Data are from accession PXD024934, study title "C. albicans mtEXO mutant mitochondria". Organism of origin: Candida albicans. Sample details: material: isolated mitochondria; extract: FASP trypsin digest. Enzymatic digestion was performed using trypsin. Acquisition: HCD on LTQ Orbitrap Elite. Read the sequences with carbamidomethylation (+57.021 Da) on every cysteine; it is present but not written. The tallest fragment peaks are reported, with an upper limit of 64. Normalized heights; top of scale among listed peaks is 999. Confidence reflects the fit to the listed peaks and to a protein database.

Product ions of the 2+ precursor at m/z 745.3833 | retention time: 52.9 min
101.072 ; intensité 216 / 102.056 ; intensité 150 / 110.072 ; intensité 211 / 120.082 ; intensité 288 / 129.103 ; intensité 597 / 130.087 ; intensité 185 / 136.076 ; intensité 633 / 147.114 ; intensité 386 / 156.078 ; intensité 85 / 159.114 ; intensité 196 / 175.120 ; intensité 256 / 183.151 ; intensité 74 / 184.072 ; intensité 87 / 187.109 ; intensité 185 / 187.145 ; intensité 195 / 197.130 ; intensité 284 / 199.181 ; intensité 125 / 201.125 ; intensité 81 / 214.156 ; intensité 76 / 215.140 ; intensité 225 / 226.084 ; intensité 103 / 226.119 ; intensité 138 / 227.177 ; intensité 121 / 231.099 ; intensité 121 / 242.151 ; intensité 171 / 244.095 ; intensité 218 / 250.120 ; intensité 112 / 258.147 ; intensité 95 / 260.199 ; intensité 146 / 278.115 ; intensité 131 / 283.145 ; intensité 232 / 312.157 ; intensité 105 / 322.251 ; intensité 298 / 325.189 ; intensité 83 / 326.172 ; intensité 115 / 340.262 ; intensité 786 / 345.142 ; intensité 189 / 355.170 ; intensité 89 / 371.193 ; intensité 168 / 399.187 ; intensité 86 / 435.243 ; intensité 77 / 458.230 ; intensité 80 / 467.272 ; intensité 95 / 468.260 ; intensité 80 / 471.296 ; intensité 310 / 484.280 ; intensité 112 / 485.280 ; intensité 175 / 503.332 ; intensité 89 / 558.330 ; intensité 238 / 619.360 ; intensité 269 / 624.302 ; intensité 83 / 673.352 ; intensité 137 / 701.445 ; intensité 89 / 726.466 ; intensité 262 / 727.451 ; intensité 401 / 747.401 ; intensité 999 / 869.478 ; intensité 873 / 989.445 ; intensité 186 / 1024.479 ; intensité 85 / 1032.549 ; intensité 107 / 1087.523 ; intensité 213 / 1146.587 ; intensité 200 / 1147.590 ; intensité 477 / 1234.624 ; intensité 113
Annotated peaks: 147.114 y_1; 471.296 y_4; 558.330 y_5; 673.352 y_6; 869.478 y_8; 435.243 y_8++; 1032.549 y_9; 1146.587 y_10; 215.140 b_2; 458.230 b_4; 129.103 y_1-H2O; 130.087 y_1-NH3; 197.130 b_2-H2O; 326.172 b_3-H2O; 187.145 a_2; 312.157 internal PVD; 325.189 internal PQV; 345.142 internal TEN; 399.187 internal PVDS; 624.302 internal PVDSPQ; 101.072 Q immonium; 102.056 E immonium; 136.076 Y immonium
Likeliest peptide: ITENYPVDSPQVK
Confidence: secure
PTMs: none; Theoretical neutral mass: 1488.7460 Da; Precursor error: +4.0 ppm; Bond coverage: 8 of 12; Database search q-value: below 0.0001; From protein: Ubc15p (UBC15, Q5A5R2); Position in protein: 61-73; Neutral mass: 1488.752 Da; Residues the ladder does not order: I1-T2, P6-V7, P10-V12